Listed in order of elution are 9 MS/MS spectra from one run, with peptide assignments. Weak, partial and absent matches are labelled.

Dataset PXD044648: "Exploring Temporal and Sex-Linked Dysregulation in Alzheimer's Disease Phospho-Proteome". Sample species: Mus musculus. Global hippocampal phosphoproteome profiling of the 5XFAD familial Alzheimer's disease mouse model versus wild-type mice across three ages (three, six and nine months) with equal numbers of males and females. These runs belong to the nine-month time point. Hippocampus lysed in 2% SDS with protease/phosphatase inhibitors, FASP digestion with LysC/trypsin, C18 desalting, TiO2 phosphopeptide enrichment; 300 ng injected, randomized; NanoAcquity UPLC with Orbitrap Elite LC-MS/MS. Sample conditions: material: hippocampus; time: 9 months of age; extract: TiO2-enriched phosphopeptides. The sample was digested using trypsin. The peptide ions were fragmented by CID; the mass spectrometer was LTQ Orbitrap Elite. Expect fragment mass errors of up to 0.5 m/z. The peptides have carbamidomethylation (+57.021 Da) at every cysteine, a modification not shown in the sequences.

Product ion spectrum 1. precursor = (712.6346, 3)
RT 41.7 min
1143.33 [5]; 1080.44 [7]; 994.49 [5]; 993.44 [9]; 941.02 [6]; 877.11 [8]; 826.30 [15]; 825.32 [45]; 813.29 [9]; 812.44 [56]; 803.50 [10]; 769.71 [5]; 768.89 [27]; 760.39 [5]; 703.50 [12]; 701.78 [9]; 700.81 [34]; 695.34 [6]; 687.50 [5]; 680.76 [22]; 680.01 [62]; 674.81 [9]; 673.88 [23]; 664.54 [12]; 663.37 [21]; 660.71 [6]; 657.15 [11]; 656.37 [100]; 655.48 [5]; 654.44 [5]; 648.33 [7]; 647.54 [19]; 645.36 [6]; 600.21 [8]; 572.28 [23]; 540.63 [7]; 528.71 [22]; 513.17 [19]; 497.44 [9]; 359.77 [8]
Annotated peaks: y6^2+ 359.77, y9^2+ 528.71, y10 1143.33, y10^2+ 572.28, y12^2+ 656.37, y14^2+ 768.89, y15^2+ 812.44, y16^2+ 877.11, y18^2+ 941.02, b6 513.17, b7 600.21, b9 825.32, b11 993.44, b11^2+ 497.44, b12 1080.44, b12^2+ 540.63, b15-H3PO4^2+ 660.71, b15-H2O^2+ 700.81, prec-H3PO4^3+ 680.01, b9 iso1 826.30, b11 iso1 994.49
Candidate peptides:
#1 LAAGAESPQPASGNS[Phospho]PSEDDR [strong]
Matched intensity: 71%; Bond coverage: 8 of 20

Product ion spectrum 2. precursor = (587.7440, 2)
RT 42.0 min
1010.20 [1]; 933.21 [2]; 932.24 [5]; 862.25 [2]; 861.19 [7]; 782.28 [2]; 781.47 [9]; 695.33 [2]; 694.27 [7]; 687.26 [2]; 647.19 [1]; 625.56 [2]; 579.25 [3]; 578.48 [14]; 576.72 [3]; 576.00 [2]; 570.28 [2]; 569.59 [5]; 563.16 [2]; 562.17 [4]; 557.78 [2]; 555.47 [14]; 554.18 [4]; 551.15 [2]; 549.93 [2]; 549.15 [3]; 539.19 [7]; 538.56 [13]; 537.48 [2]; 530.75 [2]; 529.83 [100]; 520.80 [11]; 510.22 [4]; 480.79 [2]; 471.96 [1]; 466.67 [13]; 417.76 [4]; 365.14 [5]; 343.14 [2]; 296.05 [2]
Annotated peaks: y4 510.22, y6 694.27, y7 861.19, y8 932.24, y8^2+ 466.67, y8-H3PO4^2+ 417.76, b3-H2O 296.05, prec-H3PO4^2+ 538.56, y6 iso1 695.33, y7 iso1 862.25, y8 iso1 933.21
Candidate peptides:
#1 EIAS[Phospho]PSS[Phospho]PVK [strong]
#2 EIAS[Phospho]PS[Phospho]SPVK [very weak]
Matched intensity: 22%; Bond coverage: 4 of 9; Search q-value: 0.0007

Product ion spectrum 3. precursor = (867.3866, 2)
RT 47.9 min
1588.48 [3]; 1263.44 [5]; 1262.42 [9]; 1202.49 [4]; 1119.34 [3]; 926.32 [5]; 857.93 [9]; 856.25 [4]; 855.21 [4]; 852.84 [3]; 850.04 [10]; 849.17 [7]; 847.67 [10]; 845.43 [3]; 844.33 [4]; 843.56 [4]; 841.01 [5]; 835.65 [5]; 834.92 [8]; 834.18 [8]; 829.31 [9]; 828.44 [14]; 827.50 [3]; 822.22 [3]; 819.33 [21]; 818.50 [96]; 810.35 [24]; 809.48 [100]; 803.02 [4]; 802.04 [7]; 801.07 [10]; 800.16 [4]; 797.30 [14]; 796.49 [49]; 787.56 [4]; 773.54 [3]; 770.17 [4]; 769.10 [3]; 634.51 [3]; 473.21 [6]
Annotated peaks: y4 473.21, y7 855.21, y8 926.32, y10 1202.49, y13^2+ 773.54, y8-H3PO4 828.44, prec-H3PO4^2+ 818.50, y8-H3PO4 iso1 829.31
Candidate peptides:
#1 STVEDFEANTS[Phospho]PTKK [moderate]
#2 STVEDFEANT[Phospho]SPTKK [very weak]

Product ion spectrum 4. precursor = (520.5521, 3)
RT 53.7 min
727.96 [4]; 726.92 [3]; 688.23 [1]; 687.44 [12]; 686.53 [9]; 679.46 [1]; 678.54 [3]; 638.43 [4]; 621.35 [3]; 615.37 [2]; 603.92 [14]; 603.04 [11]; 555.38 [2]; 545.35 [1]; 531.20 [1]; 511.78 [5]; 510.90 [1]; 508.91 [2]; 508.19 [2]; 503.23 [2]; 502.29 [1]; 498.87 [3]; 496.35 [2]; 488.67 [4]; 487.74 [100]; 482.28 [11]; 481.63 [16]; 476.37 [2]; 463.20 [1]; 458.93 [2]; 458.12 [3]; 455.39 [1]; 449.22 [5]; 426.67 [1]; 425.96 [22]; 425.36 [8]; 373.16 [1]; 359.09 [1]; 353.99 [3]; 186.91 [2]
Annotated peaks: y7^2+ 498.87, y9^2+ 603.92, y10^2+ 687.44, y11^3+ 482.28, b3 353.99, y10-H3PO4^2+ 638.43, y10-H3PO4^3+ 425.96, prec-H3PO4^3+ 487.74
Candidate peptides:
#1 DAS[Phospho]PINRWS[Phospho]PTR [very strong]
Matched intensity: 61%; Bond coverage: 4 of 11

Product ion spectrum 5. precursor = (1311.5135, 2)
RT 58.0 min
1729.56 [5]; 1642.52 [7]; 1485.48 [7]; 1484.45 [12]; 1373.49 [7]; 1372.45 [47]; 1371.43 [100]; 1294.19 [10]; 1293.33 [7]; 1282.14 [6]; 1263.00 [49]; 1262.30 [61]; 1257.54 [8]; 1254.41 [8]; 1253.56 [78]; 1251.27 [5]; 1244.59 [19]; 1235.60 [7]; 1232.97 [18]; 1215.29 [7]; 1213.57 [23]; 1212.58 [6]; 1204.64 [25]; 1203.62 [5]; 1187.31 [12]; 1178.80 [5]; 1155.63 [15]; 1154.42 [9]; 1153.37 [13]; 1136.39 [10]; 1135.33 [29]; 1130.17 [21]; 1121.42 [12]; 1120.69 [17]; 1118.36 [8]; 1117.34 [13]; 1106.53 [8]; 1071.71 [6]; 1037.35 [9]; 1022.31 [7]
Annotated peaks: y10 1130.17, y11 1187.31, y13 1371.43, y14 1484.45, y16 1642.52, y17 1729.56, y22^2+ 1204.64, b9 1037.35, b11 1251.27, b22^2+ 1178.80, y22-H3PO4^2+ 1155.63, b11-H3PO4 1153.37, prec-H3PO4^2+ 1262.30, b11-H3PO4 iso1 1154.42, y13 iso1 1372.45, y14 iso1 1485.48
Candidate peptides:
#1 TLSQS[Phospho]S[Phospho]ESGTLPSGPPGHTM[Oxidation]EVSC [very weak]
#2 TLSQS[Phospho]SES[Phospho]GTLPSGPPGHTM[Oxidation]EVSC [very weak]
#3 TLSQSS[Phospho]ES[Phospho]GTLPSGPPGHTM[Oxidation]EVSC [very weak]
#4 TLS[Phospho]QSS[Phospho]ESGTLPSGPPGHTM[Oxidation]EVSC [very weak]

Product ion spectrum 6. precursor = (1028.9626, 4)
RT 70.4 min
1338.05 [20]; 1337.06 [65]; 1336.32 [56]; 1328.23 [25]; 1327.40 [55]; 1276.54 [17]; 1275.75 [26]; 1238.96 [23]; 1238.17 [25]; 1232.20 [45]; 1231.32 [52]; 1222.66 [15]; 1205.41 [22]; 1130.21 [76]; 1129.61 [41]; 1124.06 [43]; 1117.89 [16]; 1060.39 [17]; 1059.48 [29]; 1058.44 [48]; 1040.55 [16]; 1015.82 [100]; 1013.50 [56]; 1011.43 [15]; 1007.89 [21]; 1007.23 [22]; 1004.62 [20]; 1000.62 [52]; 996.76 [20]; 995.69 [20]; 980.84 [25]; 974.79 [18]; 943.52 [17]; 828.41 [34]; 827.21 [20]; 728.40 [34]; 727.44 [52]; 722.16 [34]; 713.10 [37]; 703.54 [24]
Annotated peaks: y6 727.44, y7 828.41, y8 943.52, y9 1058.44, y15^2+ 827.21, y19^2+ 1013.50, b23^2+ 1231.32, b25^2+ 1336.32, b35^3+ 1238.17, b36^3+ 1275.75, y9-H2O 1040.55, y9 iso1 1059.48
Candidate peptides:
#1 ESESEAKLDGETAS[Phospho]DSESRAETAPLPTSVDDTPEVLNR [very weak]
#2 ESESEAKLDGETASDSES[Phospho]RAETAPLPTSVDDTPEVLNR [very weak]
#3 ESESEAKLDGETASDS[Phospho]ESRAETAPLPTSVDDTPEVLNR [very weak]
#4 ESES[Phospho]EAKLDGETASDSESRAETAPLPTSVDDTPEVLNR [very weak]

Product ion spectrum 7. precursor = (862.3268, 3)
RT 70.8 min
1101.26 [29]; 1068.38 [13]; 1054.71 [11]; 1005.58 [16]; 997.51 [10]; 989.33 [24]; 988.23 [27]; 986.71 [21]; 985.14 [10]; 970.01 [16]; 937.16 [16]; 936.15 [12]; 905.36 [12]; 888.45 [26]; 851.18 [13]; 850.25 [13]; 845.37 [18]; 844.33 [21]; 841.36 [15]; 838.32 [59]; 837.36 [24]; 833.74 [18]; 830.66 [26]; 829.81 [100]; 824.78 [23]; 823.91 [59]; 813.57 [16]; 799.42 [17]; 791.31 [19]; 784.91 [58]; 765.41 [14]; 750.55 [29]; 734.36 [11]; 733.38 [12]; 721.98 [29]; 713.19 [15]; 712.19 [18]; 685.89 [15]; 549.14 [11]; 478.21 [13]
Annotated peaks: y4 478.21, y5 549.14, y6 712.19, y7 841.36, y8 988.23, y12^2+ 721.98, b13^2+ 799.42, b12-H3PO4^2+ 685.89, b13-H3PO4^2+ 750.55, b14-H3PO4^2+ 823.91, b15-H3PO4^2+ 888.45, b16-H3PO4^2+ 970.01, b17-H3PO4^2+ 1005.58, b17^2+ or y17-H2O^2+ 1054.71, prec-H3PO4^3+ 829.81
Candidate peptides:
#1 KDSEGYS[Phospho]ES[Phospho]PDLEFEYADTDK [very weak]
#2 KDS[Phospho]EGYSES[Phospho]PDLEFEYADTDK [very weak]
#3 KDS[Phospho]EGYS[Phospho]ESPDLEFEYADTDK [very weak]
#4 KDSEGY[Phospho]SES[Phospho]PDLEFEYADTDK [very weak]

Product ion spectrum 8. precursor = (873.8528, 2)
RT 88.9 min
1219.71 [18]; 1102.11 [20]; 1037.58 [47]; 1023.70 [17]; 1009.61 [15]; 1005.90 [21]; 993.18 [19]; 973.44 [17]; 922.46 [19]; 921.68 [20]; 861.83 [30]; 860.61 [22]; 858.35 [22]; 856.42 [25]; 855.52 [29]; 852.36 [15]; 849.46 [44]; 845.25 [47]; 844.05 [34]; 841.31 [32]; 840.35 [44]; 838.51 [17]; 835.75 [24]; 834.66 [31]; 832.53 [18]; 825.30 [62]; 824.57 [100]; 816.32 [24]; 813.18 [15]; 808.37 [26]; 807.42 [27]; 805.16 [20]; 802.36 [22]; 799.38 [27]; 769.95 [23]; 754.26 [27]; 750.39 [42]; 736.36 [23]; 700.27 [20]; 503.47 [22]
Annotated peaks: y8 993.18, y10 1219.71, b7 754.26, b7-H2O 736.36, b8-H2O 807.42, prec-H3PO4^2+ 824.57
Candidate peptides:
#1 YGSGYLLAS[Phospho]T[Phospho]PESEL [weak]
#2 YGSGYLLAS[Phospho]TPES[Phospho]EL [very weak]
#3 YGSGYLLAST[Phospho]PES[Phospho]EL [very weak]

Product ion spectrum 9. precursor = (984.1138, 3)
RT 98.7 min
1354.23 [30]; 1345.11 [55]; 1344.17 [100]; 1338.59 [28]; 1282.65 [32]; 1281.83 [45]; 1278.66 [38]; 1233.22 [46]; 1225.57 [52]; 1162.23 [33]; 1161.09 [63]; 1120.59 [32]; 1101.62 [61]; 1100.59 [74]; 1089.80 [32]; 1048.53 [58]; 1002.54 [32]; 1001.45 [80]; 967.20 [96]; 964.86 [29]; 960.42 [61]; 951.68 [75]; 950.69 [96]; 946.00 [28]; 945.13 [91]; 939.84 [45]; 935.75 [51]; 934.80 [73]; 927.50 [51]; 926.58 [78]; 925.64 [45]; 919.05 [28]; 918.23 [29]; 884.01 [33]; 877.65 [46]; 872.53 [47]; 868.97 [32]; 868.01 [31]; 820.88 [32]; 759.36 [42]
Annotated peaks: y6 759.36, y7 872.53, y8 1001.45, y9 1100.59, b22^2+ 1281.83, b23^2+ 1338.59, y8 iso1 1002.54, y9 iso1 1101.62
Candidate peptides:
#1 RLSNGSIDS[Phospho]TDDTS[Phospho]QIVELQELLEK [very weak]
#2 RLSNGS[Phospho]IDSTDDTS[Phospho]QIVELQELLEK [very weak]
#3 RLS[Phospho]NGSIDSTDDTS[Phospho]QIVELQELLEK [very weak]
#4 RLSNGS[Phospho]IDS[Phospho]TDDTSQIVELQELLEK [very weak]